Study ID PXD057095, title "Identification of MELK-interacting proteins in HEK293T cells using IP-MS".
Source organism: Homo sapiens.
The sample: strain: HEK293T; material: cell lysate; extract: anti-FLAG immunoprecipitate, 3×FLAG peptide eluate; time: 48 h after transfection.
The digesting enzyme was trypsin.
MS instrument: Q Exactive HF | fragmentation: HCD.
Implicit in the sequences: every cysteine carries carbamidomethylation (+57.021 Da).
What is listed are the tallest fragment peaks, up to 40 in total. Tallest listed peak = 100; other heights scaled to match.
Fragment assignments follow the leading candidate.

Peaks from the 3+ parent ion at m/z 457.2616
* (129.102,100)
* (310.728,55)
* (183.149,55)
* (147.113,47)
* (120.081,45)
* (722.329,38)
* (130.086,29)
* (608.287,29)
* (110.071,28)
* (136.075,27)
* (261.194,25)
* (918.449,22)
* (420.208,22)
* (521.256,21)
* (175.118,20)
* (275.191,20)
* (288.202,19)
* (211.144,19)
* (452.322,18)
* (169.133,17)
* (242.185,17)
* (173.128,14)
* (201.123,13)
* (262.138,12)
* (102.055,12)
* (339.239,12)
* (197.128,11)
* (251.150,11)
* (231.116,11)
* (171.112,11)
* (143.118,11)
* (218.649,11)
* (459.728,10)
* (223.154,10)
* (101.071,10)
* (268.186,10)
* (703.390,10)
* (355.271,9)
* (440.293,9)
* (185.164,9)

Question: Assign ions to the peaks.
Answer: 147.113: y1 +K; 262.138: y2 +D; 420.208: y4 +GT; 521.256: y5 +T; 608.287: y6 +S; 722.329: y7 +N; 918.449: y9 +PV; 459.728: y9^2+; 211.144: b2 +PI; 339.239: b3 +K; 452.322: b4 +I; 275.191: b5^2+ +P; 129.102: y1-H2O; 130.086: y1-NH3; 183.149: a2; 169.133: int. PV-CO; 197.128: int. PV; 242.185: int. IK; 355.271: int. IKI

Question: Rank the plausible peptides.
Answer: {"PIKIPVNSTGTDK": "99%"}

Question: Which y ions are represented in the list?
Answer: y1, y2, y4, y5, y6, y7 and y9.

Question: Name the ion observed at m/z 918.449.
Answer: The peak at m/z 918.449 is y9: the last 9 residues (PVNSTGTDK), charge 1+.

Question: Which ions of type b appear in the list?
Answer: b2, b3, b4 and b5.

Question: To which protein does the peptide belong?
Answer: Maternal embryonic leucine zipper kinase (MELK, Q14680), residues 479 to 491.